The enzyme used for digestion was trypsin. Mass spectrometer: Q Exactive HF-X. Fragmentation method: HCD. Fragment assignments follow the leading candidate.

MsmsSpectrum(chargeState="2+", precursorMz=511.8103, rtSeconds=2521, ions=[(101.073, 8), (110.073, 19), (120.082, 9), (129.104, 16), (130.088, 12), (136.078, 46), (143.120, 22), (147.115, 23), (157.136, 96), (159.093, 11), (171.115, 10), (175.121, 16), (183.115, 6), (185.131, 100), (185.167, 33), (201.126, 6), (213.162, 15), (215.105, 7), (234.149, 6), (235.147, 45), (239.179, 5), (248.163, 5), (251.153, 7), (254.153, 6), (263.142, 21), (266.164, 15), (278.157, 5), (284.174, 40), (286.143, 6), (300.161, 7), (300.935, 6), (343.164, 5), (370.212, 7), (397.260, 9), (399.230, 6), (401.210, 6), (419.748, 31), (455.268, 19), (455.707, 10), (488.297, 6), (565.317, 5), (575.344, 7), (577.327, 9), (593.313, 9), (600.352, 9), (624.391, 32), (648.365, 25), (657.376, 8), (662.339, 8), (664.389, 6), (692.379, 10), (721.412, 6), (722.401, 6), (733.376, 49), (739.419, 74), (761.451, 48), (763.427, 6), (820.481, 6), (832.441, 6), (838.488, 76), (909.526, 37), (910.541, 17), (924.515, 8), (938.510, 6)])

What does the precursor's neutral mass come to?
1021.606 Da, where the mass equals 2 times (m/z − 1.00728).

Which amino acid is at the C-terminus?
K, that is, lysine.

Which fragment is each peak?
147.12 y1
284.17 y2
397.26 y3
624.39 y5
739.42 y6
370.21 y6 2+
838.49 y7
419.75 y7 2+
909.53 y8
455.27 y8 2+
185.13 b2
399.23 b4
129.10 y1-H2O
130.09 y1-NH3
266.16 y2-H2O
721.41 y6-H2O
820.48 y7-H2O
157.14 a2
143.12 internal-AV-CO
171.12 internal-AV
215.11 internal-VD
251.15 internal-LH
286.14 internal-AVD
343.16 internal-DLN
110.07 immonium H

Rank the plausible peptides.
LAVDLNLHK
Confidence in the match: confident
Also possible: none close

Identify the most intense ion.
m/z 185.131 is assigned as b2, that is, the first 2 residues (LA), charge 1+.

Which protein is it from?
ROK family protein (KIJ07_00950, A0ABS7V1R3, Leuconostoc gelidum), residues 32 to 40; number of other genes with the same peptide: 3.